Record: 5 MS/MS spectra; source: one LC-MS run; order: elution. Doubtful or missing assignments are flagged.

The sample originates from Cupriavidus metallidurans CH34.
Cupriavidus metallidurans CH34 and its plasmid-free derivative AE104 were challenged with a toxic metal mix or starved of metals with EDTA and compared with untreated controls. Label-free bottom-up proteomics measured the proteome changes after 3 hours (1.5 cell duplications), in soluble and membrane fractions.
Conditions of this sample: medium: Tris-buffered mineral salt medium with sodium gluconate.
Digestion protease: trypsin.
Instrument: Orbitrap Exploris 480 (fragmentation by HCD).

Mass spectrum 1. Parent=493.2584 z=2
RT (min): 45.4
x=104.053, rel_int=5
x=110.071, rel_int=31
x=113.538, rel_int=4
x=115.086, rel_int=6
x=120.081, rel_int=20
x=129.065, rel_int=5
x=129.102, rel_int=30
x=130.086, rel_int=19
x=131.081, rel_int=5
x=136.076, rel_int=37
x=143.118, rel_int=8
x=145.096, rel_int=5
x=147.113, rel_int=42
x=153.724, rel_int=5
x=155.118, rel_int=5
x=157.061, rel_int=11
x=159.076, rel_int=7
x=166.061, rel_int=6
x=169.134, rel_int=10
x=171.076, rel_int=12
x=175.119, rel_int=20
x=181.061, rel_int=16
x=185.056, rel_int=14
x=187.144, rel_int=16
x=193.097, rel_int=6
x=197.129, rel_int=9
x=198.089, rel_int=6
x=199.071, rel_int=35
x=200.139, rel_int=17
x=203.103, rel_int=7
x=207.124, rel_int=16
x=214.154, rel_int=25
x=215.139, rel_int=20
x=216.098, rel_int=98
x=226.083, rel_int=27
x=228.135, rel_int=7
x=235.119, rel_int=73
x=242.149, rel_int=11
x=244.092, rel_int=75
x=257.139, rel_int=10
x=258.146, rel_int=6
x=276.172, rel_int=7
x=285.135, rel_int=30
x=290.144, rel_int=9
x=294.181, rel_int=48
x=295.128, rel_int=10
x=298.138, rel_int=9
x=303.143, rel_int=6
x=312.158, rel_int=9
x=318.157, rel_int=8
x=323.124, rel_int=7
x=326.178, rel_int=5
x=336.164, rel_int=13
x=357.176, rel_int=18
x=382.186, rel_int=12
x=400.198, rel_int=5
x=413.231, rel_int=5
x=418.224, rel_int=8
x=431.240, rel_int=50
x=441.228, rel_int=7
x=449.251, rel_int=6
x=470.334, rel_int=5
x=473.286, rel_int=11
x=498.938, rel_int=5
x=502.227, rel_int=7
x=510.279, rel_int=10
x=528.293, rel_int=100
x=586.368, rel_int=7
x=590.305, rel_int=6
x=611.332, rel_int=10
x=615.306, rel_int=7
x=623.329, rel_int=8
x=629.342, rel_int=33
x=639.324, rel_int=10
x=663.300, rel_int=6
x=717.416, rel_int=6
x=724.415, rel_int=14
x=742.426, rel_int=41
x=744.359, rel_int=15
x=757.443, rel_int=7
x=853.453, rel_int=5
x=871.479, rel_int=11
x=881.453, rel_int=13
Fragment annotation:
y1	147.113
y2	294.181
y3	431.240
y4	528.293
y5	629.342
y6	742.426
b2	244.092
b3	357.176
y1-18	129.102
y1-17	130.086
y2-18	276.172
y3-18	413.231
y4-18	510.279
y5-18	611.332
y6-18	724.415
y7-18	853.453
b2-18	226.083
a2	216.098
internal LT-28	187.144
internal LT-18	197.129
internal PH-28	207.124
internal LT	215.139
internal PH	235.119
internal HF-28	257.139
internal HF	285.135
internal TPH-18	318.157
internal TPH	336.164
internal PHF	382.186
internal LTPH	449.251
H immonium	110.071
F immonium	120.081
Interpretation: NELTPHFK (high)
Calculated monoisotopic mass: 984.5029 Da; Neutral mass: 984.502 Da; Peptide ends: one end was not made by the enzyme

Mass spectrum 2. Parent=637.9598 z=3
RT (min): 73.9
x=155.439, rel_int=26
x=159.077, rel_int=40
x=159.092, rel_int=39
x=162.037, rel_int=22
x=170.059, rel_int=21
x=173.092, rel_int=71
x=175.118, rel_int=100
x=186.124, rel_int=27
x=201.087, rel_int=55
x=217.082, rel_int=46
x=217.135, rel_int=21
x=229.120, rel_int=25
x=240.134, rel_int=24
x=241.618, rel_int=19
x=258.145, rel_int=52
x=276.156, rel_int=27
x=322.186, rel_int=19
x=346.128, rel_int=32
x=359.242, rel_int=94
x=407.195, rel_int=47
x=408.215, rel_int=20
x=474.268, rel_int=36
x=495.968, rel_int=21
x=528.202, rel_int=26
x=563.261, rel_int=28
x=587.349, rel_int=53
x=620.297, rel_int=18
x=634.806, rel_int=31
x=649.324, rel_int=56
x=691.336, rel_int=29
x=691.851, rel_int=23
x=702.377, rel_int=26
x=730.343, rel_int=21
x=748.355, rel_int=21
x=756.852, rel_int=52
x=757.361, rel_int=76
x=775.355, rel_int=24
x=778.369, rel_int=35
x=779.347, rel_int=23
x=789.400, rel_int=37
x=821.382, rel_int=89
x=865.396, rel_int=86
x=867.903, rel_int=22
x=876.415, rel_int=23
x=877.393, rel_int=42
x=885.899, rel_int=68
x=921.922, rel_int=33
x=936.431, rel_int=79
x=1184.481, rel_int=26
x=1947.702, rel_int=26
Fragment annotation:
y2	276.156
y3	407.195
y5	649.324
y6	778.369
y7	865.396
y8	936.431
b2	258.145
b7	775.355
b2-18	240.134
b7-18	757.361
Interpretation: EKMVESAAEASEELMEK as its M+1 isotope (fairly high)
Calculated monoisotopic mass: 1909.8649 Da; Neutral mass: 1910.858 Da (M+1 peak)

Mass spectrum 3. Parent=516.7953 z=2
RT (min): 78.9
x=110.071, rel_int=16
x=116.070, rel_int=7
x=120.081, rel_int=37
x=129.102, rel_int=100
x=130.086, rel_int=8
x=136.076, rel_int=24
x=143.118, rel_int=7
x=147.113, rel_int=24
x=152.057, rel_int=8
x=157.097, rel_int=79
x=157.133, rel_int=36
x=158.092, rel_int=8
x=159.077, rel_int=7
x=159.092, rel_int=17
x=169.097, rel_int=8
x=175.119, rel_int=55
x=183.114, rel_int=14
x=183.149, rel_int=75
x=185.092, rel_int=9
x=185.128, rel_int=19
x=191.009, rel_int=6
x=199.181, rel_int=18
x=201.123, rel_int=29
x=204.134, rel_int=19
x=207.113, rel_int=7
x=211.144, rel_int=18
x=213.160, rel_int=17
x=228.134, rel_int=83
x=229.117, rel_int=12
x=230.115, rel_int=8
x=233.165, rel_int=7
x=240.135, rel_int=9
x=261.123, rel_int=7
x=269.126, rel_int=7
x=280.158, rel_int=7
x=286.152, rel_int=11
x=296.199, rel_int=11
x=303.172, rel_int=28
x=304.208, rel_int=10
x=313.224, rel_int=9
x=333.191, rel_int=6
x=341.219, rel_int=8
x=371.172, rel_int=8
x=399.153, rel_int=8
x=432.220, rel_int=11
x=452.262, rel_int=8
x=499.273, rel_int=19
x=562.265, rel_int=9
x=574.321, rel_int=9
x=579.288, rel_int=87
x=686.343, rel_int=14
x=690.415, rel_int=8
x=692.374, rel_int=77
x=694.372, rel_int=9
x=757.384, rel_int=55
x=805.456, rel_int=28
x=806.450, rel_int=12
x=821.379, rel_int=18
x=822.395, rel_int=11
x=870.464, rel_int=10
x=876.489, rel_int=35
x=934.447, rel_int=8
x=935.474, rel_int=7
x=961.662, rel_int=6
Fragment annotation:
y1	175.119
y3	432.220
y4	579.288
y5	692.374
y6	805.456
y7	876.489
b2	157.097
b3	228.134
b4	341.219
y1-17	158.092
y2-17	286.152
y4-17	562.265
a2	129.102
a4	313.224
internal AL-28	157.133
internal AL	185.128
F immonium	120.081
Interpretation: GVALIFEQR (high)
Calculated monoisotopic mass: 1031.5764 Da; Neutral mass: 1031.576 Da; Peptide ends: one end was not made by the enzyme

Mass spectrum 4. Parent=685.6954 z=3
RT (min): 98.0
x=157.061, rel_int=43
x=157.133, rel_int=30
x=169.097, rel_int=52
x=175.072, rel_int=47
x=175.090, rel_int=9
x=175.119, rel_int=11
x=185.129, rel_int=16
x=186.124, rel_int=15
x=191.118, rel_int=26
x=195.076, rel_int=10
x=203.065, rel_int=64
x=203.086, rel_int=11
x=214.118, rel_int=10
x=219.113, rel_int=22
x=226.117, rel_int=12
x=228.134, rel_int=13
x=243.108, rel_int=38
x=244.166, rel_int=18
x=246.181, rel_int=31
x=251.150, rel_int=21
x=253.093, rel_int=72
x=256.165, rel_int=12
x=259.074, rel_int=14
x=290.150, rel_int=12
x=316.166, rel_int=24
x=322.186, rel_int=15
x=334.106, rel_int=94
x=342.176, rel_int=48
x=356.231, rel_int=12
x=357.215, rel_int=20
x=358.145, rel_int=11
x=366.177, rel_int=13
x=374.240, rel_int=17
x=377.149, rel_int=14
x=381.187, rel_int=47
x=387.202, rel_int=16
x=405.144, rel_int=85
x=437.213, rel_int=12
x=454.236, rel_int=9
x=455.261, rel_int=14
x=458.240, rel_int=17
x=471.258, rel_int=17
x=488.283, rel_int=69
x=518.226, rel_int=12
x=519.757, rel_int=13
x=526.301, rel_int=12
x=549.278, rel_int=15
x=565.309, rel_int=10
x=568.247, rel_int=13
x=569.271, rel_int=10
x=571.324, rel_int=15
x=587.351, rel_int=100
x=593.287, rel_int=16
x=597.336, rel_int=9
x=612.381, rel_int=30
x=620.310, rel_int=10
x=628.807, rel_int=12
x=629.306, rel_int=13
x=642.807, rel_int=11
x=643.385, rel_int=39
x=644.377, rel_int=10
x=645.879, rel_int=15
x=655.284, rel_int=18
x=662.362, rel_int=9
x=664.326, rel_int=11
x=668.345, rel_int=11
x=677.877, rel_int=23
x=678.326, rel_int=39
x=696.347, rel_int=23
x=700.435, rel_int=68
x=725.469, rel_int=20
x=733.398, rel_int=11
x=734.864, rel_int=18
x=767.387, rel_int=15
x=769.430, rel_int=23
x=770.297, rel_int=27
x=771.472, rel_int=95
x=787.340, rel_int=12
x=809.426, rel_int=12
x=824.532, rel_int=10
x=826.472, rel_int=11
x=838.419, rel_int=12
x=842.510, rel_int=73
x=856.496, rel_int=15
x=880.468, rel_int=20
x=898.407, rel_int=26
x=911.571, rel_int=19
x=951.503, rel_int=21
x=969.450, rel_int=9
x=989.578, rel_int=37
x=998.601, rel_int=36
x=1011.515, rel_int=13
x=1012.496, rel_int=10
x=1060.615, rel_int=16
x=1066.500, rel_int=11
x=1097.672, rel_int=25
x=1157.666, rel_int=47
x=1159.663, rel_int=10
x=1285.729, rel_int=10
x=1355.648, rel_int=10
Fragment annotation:
y2	246.181
y3	374.240
y4	488.283
y5	587.351
y6	700.435
y7	771.472
y8	842.510
y9	989.578
y10	1060.615
y11	1157.666
y12(2+)	643.385
y14(2+)	769.430
b2	203.065
b3	334.106
b4	405.144
b5	518.226
b6	655.284
b8	898.407
b10	1066.500
b12(2+)	642.807
b13	1355.648
b13(2+)	678.326
b14(2+)	734.864
y3-18	356.231
y3-17	357.215
y4-17	471.258
a2	175.072
a4	377.149
internal AI-28	157.133
internal PA	169.097
internal MA-28	175.090
internal AI	185.129
internal VN-28	186.124
internal AF-28	191.118
internal MA	203.086
internal VN	214.118
internal AF	219.113
internal QV	228.134
internal NQ	243.108
internal IH	251.150
internal HD	253.093
internal AAI	256.165
internal AFA	290.150
internal PAF	316.166
internal AIH	322.186
internal VNQ	342.176
internal IHD	366.177
internal HDK	381.187
internal PAFA	387.202
internal AIHD	437.213
internal IVNQ	455.261
internal PAFAA	458.240
internal PAFAAI	571.324
Interpretation: SDMAIHDKPAFAAIVNQVK (high)
Calculated monoisotopic mass: 2054.0619 Da; Neutral mass: 2054.064 Da; Peptide ends: one end was not made by the enzyme

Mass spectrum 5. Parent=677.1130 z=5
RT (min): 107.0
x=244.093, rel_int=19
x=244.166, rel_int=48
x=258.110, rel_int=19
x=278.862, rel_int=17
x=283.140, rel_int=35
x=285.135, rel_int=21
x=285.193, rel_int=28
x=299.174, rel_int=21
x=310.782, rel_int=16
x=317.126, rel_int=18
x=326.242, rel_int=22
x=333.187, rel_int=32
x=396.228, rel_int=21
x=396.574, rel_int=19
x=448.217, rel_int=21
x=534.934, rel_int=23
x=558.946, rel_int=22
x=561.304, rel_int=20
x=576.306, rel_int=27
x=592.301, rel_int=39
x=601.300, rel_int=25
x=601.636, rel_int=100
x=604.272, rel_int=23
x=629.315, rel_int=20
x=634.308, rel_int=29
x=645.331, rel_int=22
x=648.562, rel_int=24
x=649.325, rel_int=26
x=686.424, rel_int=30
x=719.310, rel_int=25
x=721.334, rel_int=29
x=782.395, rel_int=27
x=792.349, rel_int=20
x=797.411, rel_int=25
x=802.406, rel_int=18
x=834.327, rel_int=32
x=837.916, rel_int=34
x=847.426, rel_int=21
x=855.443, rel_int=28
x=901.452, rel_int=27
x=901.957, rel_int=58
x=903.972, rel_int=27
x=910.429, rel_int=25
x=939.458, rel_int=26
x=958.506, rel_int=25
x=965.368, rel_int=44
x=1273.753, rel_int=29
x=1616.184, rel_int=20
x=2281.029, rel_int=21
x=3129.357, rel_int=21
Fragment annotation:
y2	244.166
y5	604.272
y6	719.310
y7	834.327
y8	965.368
b9	855.443
b5-18	396.228
Interpretation: AGALTAIEQINAAGGAN(deam)GNKFEAVM(ox)MDDAC(cam)EPK (low) or AGALTAIEQIN(deam)AAGGANGNKFEAVM(ox)MDDAC(cam)EPK (very low) or AGALTAIEQINAAGGANGN(deam)KFEAVM(ox)MDDAC(cam)EPK (very low)
Neutral mass: 3380.529 Da